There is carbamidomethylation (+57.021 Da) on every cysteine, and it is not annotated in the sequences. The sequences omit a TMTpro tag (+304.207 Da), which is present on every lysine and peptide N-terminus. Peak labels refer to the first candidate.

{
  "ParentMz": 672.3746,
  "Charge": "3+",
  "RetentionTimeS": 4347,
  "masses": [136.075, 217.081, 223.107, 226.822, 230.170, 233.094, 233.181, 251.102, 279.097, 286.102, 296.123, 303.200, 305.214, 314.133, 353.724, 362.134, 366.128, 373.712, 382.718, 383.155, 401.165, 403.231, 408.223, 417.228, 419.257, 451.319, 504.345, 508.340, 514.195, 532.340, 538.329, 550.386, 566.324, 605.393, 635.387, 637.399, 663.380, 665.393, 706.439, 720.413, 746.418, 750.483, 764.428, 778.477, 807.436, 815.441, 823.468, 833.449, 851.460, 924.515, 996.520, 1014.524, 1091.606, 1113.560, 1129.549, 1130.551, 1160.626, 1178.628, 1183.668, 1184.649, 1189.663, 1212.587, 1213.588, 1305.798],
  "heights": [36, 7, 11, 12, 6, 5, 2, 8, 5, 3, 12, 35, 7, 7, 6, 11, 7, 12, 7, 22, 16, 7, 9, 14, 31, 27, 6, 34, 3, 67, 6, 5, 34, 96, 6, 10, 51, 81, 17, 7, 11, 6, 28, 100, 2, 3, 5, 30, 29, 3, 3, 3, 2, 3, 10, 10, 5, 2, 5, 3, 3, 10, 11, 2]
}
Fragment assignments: 451.319 -> y(1) +K, 508.340 -> y(2) +G, 605.393 -> y(3) +P, 303.200 -> y(3)++, 706.439 -> y(4) +T, 353.724 -> y(4)++, 924.515 -> y(6) +SM, 419.257 -> b(1) +N, 566.324 -> b(2) +F, 665.393 -> b(3) +V, 778.477 -> b(4) +I, 1091.606 -> b(7) +PSE, 1178.628 -> b(8) +S, 1160.626 -> b(8)-H2O, 538.329 -> a(2), 637.399 -> a(3), 750.483 -> a(4), 217.081 -> int SE, 233.094 -> int MT, 296.123 -> int PSE-H2O, 314.133 -> int PSE, 401.165 -> int PSES, 305.214 -> tag ion
Ranking:
1. NFVIPSESMTPGK (very strong)
Modified residues: only the fixed ones | Calculated mass: 2014.1054 Da | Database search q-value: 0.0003 | Protein's organism: Bdellovibrio bacteriovorus | Observed mass: 2014.102 Da | Residues whose order the peaks leave open: P5-E7

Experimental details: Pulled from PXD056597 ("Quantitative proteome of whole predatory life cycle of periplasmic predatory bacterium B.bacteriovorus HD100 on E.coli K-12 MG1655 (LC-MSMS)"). This one is from Bdellovibrio bacteriovorus HD100. Sample conditions: strain: HD100 and K-12 MG1655; material: cell pellet; genotype: wild type; medium: Ca/HEPES buffer. The proteins had been digested by trypsin. Data acquired on Orbitrap Fusion Lumos.